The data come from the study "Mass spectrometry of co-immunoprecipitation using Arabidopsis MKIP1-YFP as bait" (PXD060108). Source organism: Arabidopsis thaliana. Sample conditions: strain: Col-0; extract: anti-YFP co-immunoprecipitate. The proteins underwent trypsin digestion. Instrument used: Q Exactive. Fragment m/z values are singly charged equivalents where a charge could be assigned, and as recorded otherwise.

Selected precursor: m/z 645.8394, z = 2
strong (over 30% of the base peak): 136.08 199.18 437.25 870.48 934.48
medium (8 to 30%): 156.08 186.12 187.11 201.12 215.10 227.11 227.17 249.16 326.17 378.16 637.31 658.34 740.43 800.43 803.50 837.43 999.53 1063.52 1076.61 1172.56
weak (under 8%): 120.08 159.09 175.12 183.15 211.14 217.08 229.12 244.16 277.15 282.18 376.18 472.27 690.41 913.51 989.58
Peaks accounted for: 136.08 = immonium Y | 803.50 = y7 | 244.16 = y2 | 159.09 = immonium W | 217.08 = a2 | 989.58 = y8 | 690.41 = y6
Proposed sequence: DEGWLVLYAPK (confidence 0.90)
Elemental formula: C62H91N13O17 | Theoretical neutral mass: 1289.6656 Da | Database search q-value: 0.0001 | Neutral mass: 1289.664 Da | Residues the ladder does not order: D1-G3, V6-A9, P10-K11